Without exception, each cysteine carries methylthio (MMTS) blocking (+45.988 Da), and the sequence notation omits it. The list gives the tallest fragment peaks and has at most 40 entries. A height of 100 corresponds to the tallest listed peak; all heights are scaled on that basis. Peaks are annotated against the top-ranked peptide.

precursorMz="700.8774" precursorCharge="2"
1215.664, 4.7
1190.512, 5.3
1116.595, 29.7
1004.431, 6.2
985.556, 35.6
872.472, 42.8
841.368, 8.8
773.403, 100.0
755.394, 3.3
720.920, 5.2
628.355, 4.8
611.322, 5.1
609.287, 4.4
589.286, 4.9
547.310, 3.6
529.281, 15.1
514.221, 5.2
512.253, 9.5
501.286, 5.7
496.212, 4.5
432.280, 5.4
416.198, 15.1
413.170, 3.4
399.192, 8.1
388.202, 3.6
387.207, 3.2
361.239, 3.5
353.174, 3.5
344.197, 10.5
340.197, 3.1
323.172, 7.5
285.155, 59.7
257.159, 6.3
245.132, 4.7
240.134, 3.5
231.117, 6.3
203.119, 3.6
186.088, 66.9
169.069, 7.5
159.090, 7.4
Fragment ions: 361.239 y3 +TIK, 432.280 y4 +A, 547.310 y5 +D, 773.403 y7 +PE, 387.207 y7^2+, 872.472 y8 +V, 985.556 y9 +L, 1116.595 y10 +M, 1215.664 y11 +V, 186.088 b2 +AN, 285.155 b3 +V, 416.198 b4 +M, 529.281 b5 +L, 628.355 b6 +V, 755.394 y7-18, 512.253 b5-17, 611.322 b6-17, 257.159 a3, 388.202 a4, 501.286 a5, 203.119 VM-28 internal, 231.117 VM internal, 245.132 ML internal, 344.197 VML internal, 413.170 PEDA internal
Top candidate: ANVMLVPEDATIK (confidence 0.99)
Mods: none
Monoisotopic mass: 1399.7381 Da
Precursor error: +1.5 ppm
Explained intensity: 84%
From protein: Venom allergen/ancylostoma secreted protein-like 7 isoform 2 (G4XWX5)
Neutral mass: 1399.740 Da
Order taken from the database: A1-N2, P7-E8, T11-K13

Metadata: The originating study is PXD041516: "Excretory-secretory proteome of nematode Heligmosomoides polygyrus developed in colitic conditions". Species sampled: Heligmosomoides polygyrus bakeri. Sample details: material: excretory-secretory products; time: L4 stage (6 days post infection). The digestion used trypsin. Acquisition instrument: LTQ Orbitrap Elite.